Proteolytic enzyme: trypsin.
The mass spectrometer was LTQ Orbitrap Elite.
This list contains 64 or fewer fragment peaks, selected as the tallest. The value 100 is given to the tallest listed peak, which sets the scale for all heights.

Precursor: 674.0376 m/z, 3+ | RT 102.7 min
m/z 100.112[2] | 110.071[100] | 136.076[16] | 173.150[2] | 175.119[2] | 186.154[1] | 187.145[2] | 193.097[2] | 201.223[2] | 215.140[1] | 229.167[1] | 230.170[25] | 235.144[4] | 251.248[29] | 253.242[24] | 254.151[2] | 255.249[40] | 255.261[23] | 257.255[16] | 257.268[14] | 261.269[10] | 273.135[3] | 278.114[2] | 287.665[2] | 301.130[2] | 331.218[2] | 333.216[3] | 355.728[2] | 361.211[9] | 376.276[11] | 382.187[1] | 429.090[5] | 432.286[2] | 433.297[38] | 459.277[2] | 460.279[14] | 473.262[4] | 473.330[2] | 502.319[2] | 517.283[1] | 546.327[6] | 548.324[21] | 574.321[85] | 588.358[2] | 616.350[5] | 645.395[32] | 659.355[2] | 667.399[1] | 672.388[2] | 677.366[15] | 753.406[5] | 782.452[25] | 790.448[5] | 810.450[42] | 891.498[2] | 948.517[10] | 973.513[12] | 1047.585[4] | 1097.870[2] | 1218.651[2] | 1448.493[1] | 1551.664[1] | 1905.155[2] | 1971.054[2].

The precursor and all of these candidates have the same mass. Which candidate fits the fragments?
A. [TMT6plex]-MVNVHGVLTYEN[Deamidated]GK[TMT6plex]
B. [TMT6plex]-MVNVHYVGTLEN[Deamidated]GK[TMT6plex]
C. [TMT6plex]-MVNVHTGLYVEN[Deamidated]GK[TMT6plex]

Answer: B, [TMT6plex]-MVNVHYVGTLEN[Deamidated]GK[TMT6plex]. b and y ions matched to peaks: 8 for A, 13 for B and 8 for C.

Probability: 0.99
Ions assigned: imm. H 110.071, b3 574.321, b5 810.450, y2 433.297, a5 782.452, cleaved tag 230.170, y3 548.324, imm. Y 136.076, y4 677.366, b2 460.279, b6 973.513, y1 376.276, y7 948.517, b1 361.211, a3 546.327, y5 790.448, y8 1047.585, int(HY-CO) 273.135, a1 333.216, a2 432.286, y4-H2O 659.355, int(HY) 301.130, y6 891.498, int(TL-CO) 187.145, int(TL) 215.140